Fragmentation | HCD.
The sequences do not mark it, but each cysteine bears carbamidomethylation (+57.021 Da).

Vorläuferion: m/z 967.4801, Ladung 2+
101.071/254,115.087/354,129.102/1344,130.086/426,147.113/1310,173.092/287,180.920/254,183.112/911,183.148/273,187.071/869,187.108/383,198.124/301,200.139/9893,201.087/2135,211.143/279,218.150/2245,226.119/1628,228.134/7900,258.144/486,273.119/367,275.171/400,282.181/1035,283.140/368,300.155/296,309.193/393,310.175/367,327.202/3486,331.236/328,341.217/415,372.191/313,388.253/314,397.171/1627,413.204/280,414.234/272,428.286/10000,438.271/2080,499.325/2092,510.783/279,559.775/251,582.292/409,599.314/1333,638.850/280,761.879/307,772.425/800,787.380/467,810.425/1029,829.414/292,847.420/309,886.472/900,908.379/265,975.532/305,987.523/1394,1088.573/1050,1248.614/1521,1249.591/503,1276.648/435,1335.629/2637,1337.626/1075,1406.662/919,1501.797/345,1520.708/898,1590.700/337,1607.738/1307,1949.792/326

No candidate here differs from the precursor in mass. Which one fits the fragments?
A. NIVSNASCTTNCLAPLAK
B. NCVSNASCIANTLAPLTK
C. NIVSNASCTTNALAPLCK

A, peptide NIVSNASCTTNCLAPLAK. Totals of matched b and y ions: 18 for A, 1 for B and 14 for C.

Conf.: 0.99
Assignments: y(4) = 428.286; a(2) = 200.139; b(2) = 228.134; b(3) = 327.202; y(12) = 1335.629; y(2) = 218.150; y(5) = 499.325; y(11) = 1248.614; y(9) = 987.523; y(1)-H2O = 129.102; b(6) = 599.314; y(1) = 147.113; y(15) = 1607.738; y(10) = 1088.573; int(LAP) = 282.181; y(13) = 1406.662; y(8) = 886.472; y(14) = 1520.708; y(7) = 772.425; y(1)-NH3 = 130.086; b(6)-NH3 = 582.292; b(3)-H2O = 309.193; int(VS) = 187.108; int(SNA) = 273.119; b(3)-NH3 = 310.175; y(15)-NH3 = 1590.700; y(3) = 331.236; int(PL) = 211.143; int(PL-CO) = 183.148; b(4) = 414.234